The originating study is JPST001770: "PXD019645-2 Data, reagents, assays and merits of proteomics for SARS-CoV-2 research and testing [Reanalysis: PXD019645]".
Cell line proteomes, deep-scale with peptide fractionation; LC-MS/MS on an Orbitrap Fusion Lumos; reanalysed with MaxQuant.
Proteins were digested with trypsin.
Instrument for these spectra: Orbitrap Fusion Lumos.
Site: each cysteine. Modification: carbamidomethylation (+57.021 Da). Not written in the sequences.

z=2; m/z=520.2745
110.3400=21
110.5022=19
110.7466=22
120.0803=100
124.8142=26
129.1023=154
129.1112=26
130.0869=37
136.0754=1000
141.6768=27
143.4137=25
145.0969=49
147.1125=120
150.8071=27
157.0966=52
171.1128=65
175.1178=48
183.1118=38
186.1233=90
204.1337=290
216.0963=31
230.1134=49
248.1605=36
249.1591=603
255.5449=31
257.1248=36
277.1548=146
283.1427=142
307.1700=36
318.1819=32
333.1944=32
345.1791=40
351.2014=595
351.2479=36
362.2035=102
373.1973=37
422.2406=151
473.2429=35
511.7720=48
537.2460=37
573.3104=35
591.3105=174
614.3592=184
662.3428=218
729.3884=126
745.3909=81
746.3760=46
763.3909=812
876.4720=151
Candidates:
1) YLTATQNTK (prob. 99%)
Modifications: none; Elemental formula: C45H74N12O16; Share of listed intensity explained: 61%; Neutral mass: 1038.534 Da
Peak assignments:
110.3400=21 none
110.5022=19 none
110.7466=22 none
120.0803=100 none
124.8142=26 none
129.1023=154 y1-H2O
129.1112=26 none
130.0869=37 y1-NH3
136.0754=1000 imm. Y
141.6768=27 none
143.4137=25 none
145.0969=49 none
147.1125=120 y1
150.8071=27 none
157.0966=52 none
171.1128=65 none
175.1178=48 none
183.1118=38 none
186.1233=90 none
204.1337=290 none
216.0963=31 internal-NT
230.1134=49 internal-TQ
248.1605=36 y2
249.1591=603 a2
255.5449=31 none
257.1248=36 none
277.1548=146 b2
283.1427=142 none
307.1700=36 none
318.1819=32 none
333.1944=32 none
345.1791=40 y3-NH3
351.2014=595 none
351.2479=36 none
362.2035=102 y3
373.1973=37 y7-H2O^2
422.2406=151 none
473.2429=35 none
511.7720=48 none
537.2460=37 none
573.3104=35 none
591.3105=174 y5
614.3592=184 none
662.3428=218 y6
729.3884=126 none
745.3909=81 y7-H2O
746.3760=46 y7-NH3
763.3909=812 y7
876.4720=151 y8